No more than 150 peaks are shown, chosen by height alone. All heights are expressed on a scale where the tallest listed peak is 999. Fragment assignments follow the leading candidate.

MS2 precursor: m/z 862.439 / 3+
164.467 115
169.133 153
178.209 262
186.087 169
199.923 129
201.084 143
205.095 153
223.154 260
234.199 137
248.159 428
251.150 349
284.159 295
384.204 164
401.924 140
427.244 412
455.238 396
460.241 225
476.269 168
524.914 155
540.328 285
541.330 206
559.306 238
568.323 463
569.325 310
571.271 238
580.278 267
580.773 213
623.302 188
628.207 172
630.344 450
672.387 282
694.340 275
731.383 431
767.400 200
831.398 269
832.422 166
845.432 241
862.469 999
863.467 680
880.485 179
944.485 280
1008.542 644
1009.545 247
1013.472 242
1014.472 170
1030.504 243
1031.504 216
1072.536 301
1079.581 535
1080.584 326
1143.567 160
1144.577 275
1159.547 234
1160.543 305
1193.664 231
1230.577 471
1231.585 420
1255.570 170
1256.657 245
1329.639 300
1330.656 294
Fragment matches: 248.159 -> y2 +TK, 476.269 -> y4 +DL, 623.302 -> y5 +M[Oxidation], 694.340 -> y6 +A, 831.398 -> y7 +H, 944.485 -> y8 +L, 1072.536 -> y10 +GA, 1143.567 -> y11 +A, 1256.657 -> y12 +L, 205.095 -> b2 +GF, 455.238 -> b4 +LH, 568.323 -> b5 +L, 731.383 -> b6 +Y, 845.432 -> b7 +N, 1030.504 -> b9 +GQ, 1159.547 -> b10 +E, 580.278 -> b10^2, 1230.577 -> b11 +A, 1329.639 -> b12 +V, 559.306 -> y5-64, 630.344 -> y6-64, 767.400 -> y7-64, 880.485 -> y8-64, 1008.542 -> y10-64, 1079.581 -> y11-64, 1013.472 -> b9-17, 571.271 -> b10-18^2, 427.244 -> a4, 540.328 -> a5, 186.087 -> GQ internal, 201.084 -> EA internal, 223.154 -> LH-28 internal, 251.150 -> LH internal, 541.330 -> a5 13C, 569.325 -> b5 13C, 1009.545 -> y10-64 13C, 1014.472 -> b9-17 13C, 1031.504 -> b9 13C, 1080.584 -> y11-64 13C, 1160.543 -> b10 13C, 1231.585 -> b11 13C
Candidate sequences:
1. GFLHLYNGQEAVLAGALHAM[Oxidation]DLTK (0.99)
Chemical formula: C116H181N31O34S | Monoisotopic mass: 2584.3108 Da | Bonds covered: 17 of 23 | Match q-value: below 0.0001 | Protein's organism: Flavobacterium johnsoniae | Observed mass: 2584.295 Da | Residues the ladder does not order: G1-F2, L3-H4, G8-Q9, G15-A16, D21-L22, T23-K24

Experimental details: The material is from Flavobacterium johnsoniae UW101. Peptides were produced with trypsin as the protease. The mass spectrometer was Orbitrap Fusion Lumos.